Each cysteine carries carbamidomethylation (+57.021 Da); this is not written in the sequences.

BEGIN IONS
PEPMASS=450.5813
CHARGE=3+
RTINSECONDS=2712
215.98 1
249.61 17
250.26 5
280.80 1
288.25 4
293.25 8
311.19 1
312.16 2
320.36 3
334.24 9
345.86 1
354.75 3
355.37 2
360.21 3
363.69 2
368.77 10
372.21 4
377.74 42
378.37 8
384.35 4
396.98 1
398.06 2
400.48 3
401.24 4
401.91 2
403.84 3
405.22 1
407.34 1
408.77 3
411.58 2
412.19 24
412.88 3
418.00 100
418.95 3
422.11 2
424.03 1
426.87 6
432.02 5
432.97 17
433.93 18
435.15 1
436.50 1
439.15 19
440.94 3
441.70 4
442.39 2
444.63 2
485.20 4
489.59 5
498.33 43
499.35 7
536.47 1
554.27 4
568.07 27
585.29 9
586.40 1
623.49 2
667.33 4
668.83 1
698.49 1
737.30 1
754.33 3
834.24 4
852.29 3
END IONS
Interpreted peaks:
m/z 249.61: y4++
m/z 288.25: y2
m/z 293.25: y5++
m/z 334.24: b6-H3PO4++
m/z 372.21: b3
m/z 377.74: b7-H3PO4++
m/z 401.24: y3
m/z 418.00: parent-H3PO4+++
m/z 432.97: y7++
m/z 440.94: y8-H3PO4++
m/z 485.20: b4
m/z 498.33: y4
m/z 499.35: y4 isotope
m/z 554.27: b5-H3PO4
m/z 568.07: y9++
m/z 585.29: y5
m/z 586.40: y5 isotope
m/z 667.33: b6-H3PO4
m/z 754.33: b7-H3PO4
m/z 852.29: b7
Top hit: SQRLS[+79.9663]ISPLIR
Reliability: almost certain, 99%
Alternative assignments: none found
Modified residues: phosphorylation on S5
Molecular formula: C55H101N18O19P
Matched intensity: 64%
Cleavages seen: 7 of 10
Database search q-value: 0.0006
Protein: Acrosomal protein KIAA1210 (Kiaa1210, E9Q0C6)
Residues: 115-125
Organism: Mus musculus
Measured neutral mass: 1348.722 Da
Residues whose order the peaks leave open: S1-Q2, S5-I6, I10-R11

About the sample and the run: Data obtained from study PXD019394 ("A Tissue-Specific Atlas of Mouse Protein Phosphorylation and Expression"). This one is from Mus musculus. Experimental condition: run type: fraction series; material: testis; extract: phosphopeptides, SCX-IMAC enrichment; fraction: 9. Digestion enzyme: trypsin. Tandem mass spectra were obtained on LTQ Orbitrap by means of CID fragmentation. MS2 resolution: low (0.5 m/z tolerance).